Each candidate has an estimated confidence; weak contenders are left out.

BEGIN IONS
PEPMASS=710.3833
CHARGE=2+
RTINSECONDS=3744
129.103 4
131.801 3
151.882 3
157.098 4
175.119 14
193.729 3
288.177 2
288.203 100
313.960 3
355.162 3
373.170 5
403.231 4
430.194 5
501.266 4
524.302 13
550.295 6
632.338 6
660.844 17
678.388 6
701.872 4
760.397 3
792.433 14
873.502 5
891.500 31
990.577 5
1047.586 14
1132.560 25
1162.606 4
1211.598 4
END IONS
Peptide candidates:
* VGTDGVVNKFDIR (almost certain, 99%)
Modified residues: none
Theoretical neutral mass: 1418.7518 Da
Share of listed intensity explained: 92%
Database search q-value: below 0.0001
Observed mass: 1418.752 Da
Stretches of unproven order: none
Peak assignments:
175.12: y(1)
288.20: y(2)
403.23: y(3)
550.30: y(4)
678.39: y(5)
792.43: y(6)
891.50: y(7)
990.58: y(8)
1047.59: y(9)
524.30: y(9)++
1162.61: y(10)
632.34: y(11)++
660.84: y(12)++
157.10: b(2)
373.17: b(4)
430.19: b(5)
1132.56: b(11)
873.50: y(7)-H2O
355.16: b(4)-H2O
129.10: a(2)
701.87: parent-NH3++

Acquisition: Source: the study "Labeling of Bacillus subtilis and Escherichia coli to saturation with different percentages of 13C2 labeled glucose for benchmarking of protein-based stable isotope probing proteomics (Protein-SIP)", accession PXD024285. Organisms in this study: Escherichia coli and Bacillus subtilis subsp. subtilis 6051-HGW. Experimental condition: strain: ATCC 6051; material: cells; medium: Bacillus minimal medium with glucose; treatment: glucose-2-13C labeling; dose: 0% 13C2 glucose (natural abundance). Digestion enzyme: trypsin. How were the spectra acquired? On Q Exactive Plus, using HCD.